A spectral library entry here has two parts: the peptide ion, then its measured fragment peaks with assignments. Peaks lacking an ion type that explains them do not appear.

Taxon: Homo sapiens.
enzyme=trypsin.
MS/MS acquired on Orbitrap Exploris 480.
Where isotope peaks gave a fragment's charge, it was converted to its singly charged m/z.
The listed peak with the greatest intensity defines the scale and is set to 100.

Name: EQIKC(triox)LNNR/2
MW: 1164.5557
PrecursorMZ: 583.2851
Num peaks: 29
112.087 18 imm R-17
158.093 11 y1-17
175.119 61 y1
230.113 4 a2
240.098 41 b2-18
241.083 10 b2-17
242.187 12 IK internal
258.109 46 b2
272.136 16 y2-17
289.162 67 y2
353.182 4 b3-18
354.166 7 b3-17
371.193 7 b3
385.194 4 y3-18
386.179 39 y3-17
389.680 3 y6-17^2+
393.182 5 IKC(triox) internal
403.205 100 y3
481.279 3 b4-18
482.261 4 b4-17
499.262 17 y4-17
516.290 69 y4
632.272 11 b5-18
650.255 14 y5-17
667.284 11 y5
778.353 15 y6-17
795.379 37 y6
891.438 5 y7-17
908.463 8 y7
Chance of being right: 90%